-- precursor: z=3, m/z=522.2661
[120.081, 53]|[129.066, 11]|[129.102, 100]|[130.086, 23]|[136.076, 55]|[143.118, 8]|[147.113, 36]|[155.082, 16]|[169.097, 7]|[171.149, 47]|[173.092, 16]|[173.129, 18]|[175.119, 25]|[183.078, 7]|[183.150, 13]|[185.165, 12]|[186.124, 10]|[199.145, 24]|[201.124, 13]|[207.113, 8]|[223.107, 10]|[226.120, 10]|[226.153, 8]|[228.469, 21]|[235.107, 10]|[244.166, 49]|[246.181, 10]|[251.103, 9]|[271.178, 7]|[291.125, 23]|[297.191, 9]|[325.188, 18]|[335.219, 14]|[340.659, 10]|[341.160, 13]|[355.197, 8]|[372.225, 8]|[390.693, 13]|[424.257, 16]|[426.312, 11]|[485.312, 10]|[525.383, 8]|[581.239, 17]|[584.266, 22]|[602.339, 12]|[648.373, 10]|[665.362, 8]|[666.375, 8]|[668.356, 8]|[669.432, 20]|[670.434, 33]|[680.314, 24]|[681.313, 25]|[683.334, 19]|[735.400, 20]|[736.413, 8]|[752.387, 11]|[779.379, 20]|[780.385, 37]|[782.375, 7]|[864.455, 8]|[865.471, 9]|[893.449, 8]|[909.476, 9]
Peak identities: y1-H2O (129.102); y1-NH3 (130.086); Imm-Y (136.076); y1 (147.113); a2 (173.092); b2-H2O (183.078); y2-H2O (226.153); y2 (244.166); y3-NH3 (355.197); y3 (372.225); y4 (485.312); b6-H2O (584.266); y5 (648.373); b7-H2O (683.334); y6 (735.400); y7 (864.455)
Putative peptide: EATGKDVESYLQPK (0.99)
Modified residues: none | Neutral mass: 1563.776 Da | Order not shown by the fragments: E1-V7

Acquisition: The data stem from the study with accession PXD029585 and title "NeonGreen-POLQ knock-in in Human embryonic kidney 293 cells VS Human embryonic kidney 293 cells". The sample was taken from Homo sapiens. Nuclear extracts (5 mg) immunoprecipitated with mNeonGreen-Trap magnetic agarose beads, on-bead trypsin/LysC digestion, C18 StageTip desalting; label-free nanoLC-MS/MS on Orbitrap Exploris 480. Experimental condition: strain: HEK-293T; material: nuclear extract; extract: mNeonGreen-Trap immunoprecipitation. The protein sample was treated with trypsin for digestion. Setup: Orbitrap Exploris 480, HCD.